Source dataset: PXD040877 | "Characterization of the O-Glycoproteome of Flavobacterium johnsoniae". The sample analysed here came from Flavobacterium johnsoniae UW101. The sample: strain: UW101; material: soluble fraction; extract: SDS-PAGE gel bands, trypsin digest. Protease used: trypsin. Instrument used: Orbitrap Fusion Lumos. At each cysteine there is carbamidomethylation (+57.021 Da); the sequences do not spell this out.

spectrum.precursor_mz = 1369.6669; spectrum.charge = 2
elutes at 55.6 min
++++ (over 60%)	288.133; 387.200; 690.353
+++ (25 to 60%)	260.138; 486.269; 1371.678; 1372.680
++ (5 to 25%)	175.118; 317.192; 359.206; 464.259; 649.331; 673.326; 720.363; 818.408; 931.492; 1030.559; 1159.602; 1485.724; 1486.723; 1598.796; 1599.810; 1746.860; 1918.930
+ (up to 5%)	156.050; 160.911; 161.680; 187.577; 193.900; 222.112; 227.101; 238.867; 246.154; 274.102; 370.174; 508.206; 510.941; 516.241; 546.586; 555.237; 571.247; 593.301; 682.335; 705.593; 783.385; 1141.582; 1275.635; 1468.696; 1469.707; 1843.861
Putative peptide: (+26)-NFVVYATGDFLNPDEVLQPEFAAR, 90%
Precursor mass error: -7.1 ppm
Intensity explained: 91%
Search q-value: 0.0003
Organism: Flavobacterium johnsoniae
Measured neutral mass: 2737.319 Da
Residues whose order the peaks leave open: N1-F2, T7-F10, P13-D14
Annotation: y1 +R = 175.118, y2 +A = 246.154, y3 +A = 317.192, y4 +F = 464.259, y5 +E = 593.301, y6 +P = 690.353, y7 +Q = 818.408, y8 +L = 931.492, y9 +V = 1030.559, y10 +E = 1159.602, y12 +PD = 1371.678, y13 +N = 1485.724, y14 +L = 1598.796, b2 +(+26)-NF = 288.133, b3 +V = 387.200, b4 +V = 486.269, b5 +Y = 649.331, b6 +A = 720.363, y6-NH3 = 673.326, y13-NH3 = 1468.696, y16-NH3 = 1843.861, b3-NH3 = 370.174, a2 = 260.138, a3 = 359.206, internal PE = 227.101, internal TGD = 274.102, internal PEFAA = 516.241, internal PDEVLQ = 682.335, y12 isotope = 1372.680, y13-NH3 isotope = 1469.707, y13 isotope = 1486.723, y14 isotope = 1599.810